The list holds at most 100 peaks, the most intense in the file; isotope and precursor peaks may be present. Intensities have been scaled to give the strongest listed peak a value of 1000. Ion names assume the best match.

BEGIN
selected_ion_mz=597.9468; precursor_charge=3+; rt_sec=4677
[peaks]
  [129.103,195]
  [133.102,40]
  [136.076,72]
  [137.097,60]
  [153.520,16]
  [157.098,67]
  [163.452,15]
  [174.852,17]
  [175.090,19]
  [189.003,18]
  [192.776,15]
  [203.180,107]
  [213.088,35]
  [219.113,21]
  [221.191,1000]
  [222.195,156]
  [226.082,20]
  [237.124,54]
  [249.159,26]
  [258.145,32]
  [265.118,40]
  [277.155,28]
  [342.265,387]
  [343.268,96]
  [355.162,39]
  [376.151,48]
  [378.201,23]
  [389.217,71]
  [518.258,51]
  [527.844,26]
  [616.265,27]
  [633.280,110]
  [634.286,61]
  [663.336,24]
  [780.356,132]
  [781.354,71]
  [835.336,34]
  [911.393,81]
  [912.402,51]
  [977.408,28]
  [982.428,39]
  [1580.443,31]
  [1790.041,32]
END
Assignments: 389.217 = y3+ +NQK; 518.258 = y4+ +E; 633.280 = y5+ +D; 780.356 = y6+ +F; 911.393 = y7+ +M; 982.428 = y8+ +A; 157.098 = b2+ +GV; 663.336 = b6+; 616.265 = y5-NH3+; 129.103 = a2+; 258.145 = a3+; 378.201 = int. TYL; 136.076 = imm(Y); 634.286 = y5+ 13C; 781.354 = y6+ 13C; 912.402 = y7+ 13C
Rank 1: GVETYLFAMFDENQK, probability 99%
Elemental formula: C81H118N18O26S
Calculated mass: 1790.8185 Da
Precursor error: +0.0 ppm
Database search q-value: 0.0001
Order not shown by the fragments: G1-V2, E3-L6, N13-K15

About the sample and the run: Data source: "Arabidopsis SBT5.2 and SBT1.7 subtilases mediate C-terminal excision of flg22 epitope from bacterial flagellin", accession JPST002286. Recorded for this sample: organism: Arabidopsis thaliana; strain: Columbia; material: submerged culture medium; genotype: wild type; medium: B5 liquid medium with 1% sucrose; extract: Lys-C/trypsin digest. Enzymatic digestion was performed using trypsin. MS2 spectra: HCD, acquired on Q Exactive.